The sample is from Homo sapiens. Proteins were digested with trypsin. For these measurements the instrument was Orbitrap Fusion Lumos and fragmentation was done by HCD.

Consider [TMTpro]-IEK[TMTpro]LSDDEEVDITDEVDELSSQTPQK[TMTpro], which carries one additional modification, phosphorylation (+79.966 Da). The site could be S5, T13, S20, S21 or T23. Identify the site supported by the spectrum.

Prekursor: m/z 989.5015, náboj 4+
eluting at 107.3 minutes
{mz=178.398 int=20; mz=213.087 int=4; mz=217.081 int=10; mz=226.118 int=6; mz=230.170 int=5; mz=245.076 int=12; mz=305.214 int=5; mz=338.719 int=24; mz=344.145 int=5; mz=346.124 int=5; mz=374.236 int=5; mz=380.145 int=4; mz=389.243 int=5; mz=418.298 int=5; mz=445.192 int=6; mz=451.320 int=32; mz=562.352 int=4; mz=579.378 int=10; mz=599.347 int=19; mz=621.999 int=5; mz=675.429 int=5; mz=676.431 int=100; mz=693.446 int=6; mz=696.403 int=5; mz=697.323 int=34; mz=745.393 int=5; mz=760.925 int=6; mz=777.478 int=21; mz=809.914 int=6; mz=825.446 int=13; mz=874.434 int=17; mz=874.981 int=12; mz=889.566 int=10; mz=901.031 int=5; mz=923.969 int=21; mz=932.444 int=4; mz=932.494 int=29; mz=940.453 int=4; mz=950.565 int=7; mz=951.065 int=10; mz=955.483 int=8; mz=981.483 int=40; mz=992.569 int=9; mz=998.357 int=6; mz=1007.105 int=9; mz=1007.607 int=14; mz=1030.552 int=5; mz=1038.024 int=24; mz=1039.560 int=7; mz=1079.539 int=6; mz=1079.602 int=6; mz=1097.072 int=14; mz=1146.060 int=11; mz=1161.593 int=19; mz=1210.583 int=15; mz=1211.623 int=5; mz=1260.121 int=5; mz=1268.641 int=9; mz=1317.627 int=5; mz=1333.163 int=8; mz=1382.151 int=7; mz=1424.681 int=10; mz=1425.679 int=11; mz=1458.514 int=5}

Placement on S5 fits b10^2 at 923.969, b11^2 at 981.483 and b12^2 at 1038.024; placement on T13 does not. Compatible with b10^2 at 923.969, b11^2 at 981.483 and b12^2 at 1038.024: S5. Not compatible: S20. Fits S5, not S21: b10^2 at 923.969, b11^2 at 981.483 and b12^2 at 1038.024. S5 is the modified position, so the peptide reads [TMTpro]-IEK[TMTpro]LS[Phospho]DDEEVDITDEVDELSSQTPQK[TMTpro].

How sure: 99%
Fragment ions: {"internal TD": 217.081, "internal PQ": 226.118, "internal DE": 245.076, "tag ion": 305.214, "y3^2": 338.719, "internal EVD": 344.145, "internal TDE": 346.124, "y4^2": 389.243, "b1": 418.298, "internal DITD": 445.192, "y1": 451.320, "y2-NH3": 562.352, "y2": 579.378, "y3": 676.431, "b7-H3PO4^2": 696.403, "b7^2": 745.393, "b8-H3PO4^2": 760.925, "y4": 777.478, "b8^2": 809.914, "b9-H3PO4^2": 825.446, "b9^2": 874.434, "b10-H3PO4^2": 874.981, "b10^2": 923.969, "b11-H3PO4^2": 932.494, "b11^2": 981.483, "y6": 992.569, "b12^2": 1038.024, "b13-H3PO4^2": 1039.560, "b13-H2O^2": 1079.539, "y7": 1079.602, "b14-H3PO4^2": 1097.072, "b14^2": 1146.060, "b15-H3PO4^2": 1161.593, "b15^2": 1210.583, "b16^2": 1260.121, "b17-H3PO4^2": 1268.641, "b17^2": 1317.627, "b18-H3PO4^2": 1333.163, "b18^2": 1382.151}